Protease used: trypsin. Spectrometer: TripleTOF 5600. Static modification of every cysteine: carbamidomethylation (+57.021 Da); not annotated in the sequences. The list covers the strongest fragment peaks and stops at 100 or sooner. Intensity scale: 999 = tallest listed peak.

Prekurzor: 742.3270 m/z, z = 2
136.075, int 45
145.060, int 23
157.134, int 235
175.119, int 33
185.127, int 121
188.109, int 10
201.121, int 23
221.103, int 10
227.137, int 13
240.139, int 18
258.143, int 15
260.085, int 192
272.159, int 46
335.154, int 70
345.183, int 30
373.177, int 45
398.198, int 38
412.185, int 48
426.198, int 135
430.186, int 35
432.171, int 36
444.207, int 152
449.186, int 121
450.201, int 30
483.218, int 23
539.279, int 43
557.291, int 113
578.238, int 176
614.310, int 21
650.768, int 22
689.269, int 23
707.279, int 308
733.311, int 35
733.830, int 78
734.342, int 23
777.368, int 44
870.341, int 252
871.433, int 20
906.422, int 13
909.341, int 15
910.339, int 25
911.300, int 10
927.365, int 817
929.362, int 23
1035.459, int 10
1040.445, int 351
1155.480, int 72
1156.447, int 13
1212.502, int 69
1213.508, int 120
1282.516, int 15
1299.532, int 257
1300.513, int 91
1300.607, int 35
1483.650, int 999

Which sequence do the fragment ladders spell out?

The uncharged mass of the precursor at m/z 742.3270 (2+) is 1482.639 Da.

The y ions, taken from the C-terminus, build up from water plus a proton (19.018):
y1 175.119: +156.101 = R
y2 335.154: +160.035 = C(+57.02)
y3 449.186: +114.032 = N
y4 578.238: +129.052 = E
y5 707.279: +129.041 = E
y6 870.341: +163.062 = Y
y7 927.365: +57.024 = G
y8 1040.445: +113.080 = L/I
y9 1155.480: +115.035 = D
y10 1212.502: +57.022 = G
y11 1299.532: +87.030 = S
Interval from the last y ion to the full peptide (MH+): 184.11 = perhaps A + L/I (order unknown)

b ions, from the N-terminus, starting at a proton (1.007):
b2 185.127: +184.120 = perhaps A + L/I (order unknown)
b3 272.159: +87.032 = S
b5 444.207: +172.048 = perhaps D + G (order unknown)
b6 557.291: +113.084 = L/I
b7 614.310: +57.019 = G
b8 777.368: +163.058 = Y
b9 906.422: +129.054 = E
b10 1035.459: +129.037 = E
Last b -> MH+ - H2O (whole peptide): 430.18 = a gap, left open

Together the steps give (184.120 Da)SGDLGYEENCR, with each open stretch written as its mass. Leu and Ile weigh the same, so both are written L.

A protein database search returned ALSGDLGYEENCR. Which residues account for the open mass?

184.120: AL, 184.121 by calculation
Calculated mass 1482.641 Da; observed 1482.639 Da.

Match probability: 0.99
Labelled peaks:
175.12 → y1
335.15 → y2
449.19 → y3
578.24 → y4
707.28 → y5
870.34 → y6
927.37 → y7
1040.45 → y8
1155.48 → y9
1212.50 → y10
1299.53 → y11
185.13 → b2
272.16 → b3
444.21 → b5
557.29 → b6
614.31 → b7
777.37 → b8
906.42 → b9
1035.46 → b10
432.17 → y3-NH3
689.27 → y5-H2O
909.34 → y7-H2O
910.34 → y7-NH3
1282.52 → y11-NH3
426.20 → b5-H2O
539.28 → b6-H2O
157.13 → a2
733.31 → parent-H2O(2+)
1483.65 → parent
145.06 → internal-SG
201.12 → internal-LS
258.14 → internal-LSG
260.09 → internal-SGD
136.08 → immonium Y